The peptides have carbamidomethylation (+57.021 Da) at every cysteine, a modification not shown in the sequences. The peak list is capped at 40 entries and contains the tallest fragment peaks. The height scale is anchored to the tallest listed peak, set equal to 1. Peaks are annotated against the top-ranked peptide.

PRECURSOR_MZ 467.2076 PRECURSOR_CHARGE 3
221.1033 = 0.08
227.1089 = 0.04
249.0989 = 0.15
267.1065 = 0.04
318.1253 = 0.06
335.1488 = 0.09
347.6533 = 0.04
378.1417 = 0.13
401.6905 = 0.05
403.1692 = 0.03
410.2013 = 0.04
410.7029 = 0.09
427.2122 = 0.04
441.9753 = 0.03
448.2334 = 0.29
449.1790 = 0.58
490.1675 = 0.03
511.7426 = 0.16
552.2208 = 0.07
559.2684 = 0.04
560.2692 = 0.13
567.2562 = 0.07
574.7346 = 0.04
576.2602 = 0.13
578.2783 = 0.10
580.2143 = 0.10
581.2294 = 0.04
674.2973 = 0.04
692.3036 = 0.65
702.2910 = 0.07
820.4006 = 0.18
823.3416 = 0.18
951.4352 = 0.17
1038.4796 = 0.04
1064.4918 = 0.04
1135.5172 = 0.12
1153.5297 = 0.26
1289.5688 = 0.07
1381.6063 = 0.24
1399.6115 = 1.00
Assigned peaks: a2 at 221.1033 | b2 at 249.0989 | internal HE at 267.1065 | y2-17 at 318.1253 | y2 at 335.1488 | b3 at 378.1417 | b7-18^2+ at 403.1692 | y6^2+ at 410.7029 | y3 at 448.2334 | b4 at 449.1790 | y8^2+ at 511.7426 | a5 at 552.2208 | y4-18 at 559.2684 | y9-18^2+ at 567.2562 | y9^2+ at 576.2602 | b5 at 580.2143 | y5-18 at 674.2973 | y5 at 692.3036 | y6 at 820.4006 | b7 at 823.3416 | y7 at 951.4352 | parent at 1399.6115
Call: (-18.01)-EHEAMKDELCR
Confidence in the match: likely
Precursor neutral mass: 1398.601 Da

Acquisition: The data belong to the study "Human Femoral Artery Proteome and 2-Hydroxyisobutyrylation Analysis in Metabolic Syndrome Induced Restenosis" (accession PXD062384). Organism: Homo sapiens. Protease used: trypsin. MS instrument: timsTOF Pro. Processing: isotope clusters collapsed and converted to charge 1; other peaks left as measured.